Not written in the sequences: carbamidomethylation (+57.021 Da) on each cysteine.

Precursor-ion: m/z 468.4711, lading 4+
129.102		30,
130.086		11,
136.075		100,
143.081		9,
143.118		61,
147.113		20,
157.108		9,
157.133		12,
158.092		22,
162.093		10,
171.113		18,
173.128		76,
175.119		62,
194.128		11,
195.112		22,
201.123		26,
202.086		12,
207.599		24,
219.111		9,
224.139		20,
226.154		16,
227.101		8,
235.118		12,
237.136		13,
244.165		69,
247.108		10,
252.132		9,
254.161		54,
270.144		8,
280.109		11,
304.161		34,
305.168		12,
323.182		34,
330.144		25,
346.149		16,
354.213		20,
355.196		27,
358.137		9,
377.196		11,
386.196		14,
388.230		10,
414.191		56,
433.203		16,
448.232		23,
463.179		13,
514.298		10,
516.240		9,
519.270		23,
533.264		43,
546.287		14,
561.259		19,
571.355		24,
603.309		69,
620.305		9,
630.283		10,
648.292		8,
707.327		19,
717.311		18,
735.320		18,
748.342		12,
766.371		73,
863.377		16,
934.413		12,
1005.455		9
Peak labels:
y1 147.113
y2 244.165
b2 254.161
b3 414.191
b3^2+ 207.599
b4 561.259
b5 648.292
b6 735.320
y1-H2O 129.102
y1-NH3 130.086
y2-H2O 226.154
y3-H2O 355.196
y6-H2O 748.342
y7-H2O 863.377
y8-H2O 934.413
y9-H2O 1005.455
b2-NH3 237.136
b5-H2O 630.283
b6-H2O 717.311
a3 386.196
a4 533.264
a6 707.327
imm(Y) 136.075
Leading candidate: RPCFSSLAADETYEPK
Chance of being right: 0.99
Modifications: only the fixed ones; Bond coverage: 7 of 15; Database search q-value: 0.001; Source protein: Albumin (ALB, A0A6I9IHM8); Location: 508-523; Taxon: Vicugna pacos; Residues the ladder does not order: R1-P2, L7-E14

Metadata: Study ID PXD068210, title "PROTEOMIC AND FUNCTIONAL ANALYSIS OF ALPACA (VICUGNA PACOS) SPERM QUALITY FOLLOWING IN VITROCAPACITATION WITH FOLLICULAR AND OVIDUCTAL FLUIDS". The sample was taken from Vicugna pacos. Protein cleavage by trypsin. MS/MS on Q Exactive, fragmentation by HCD.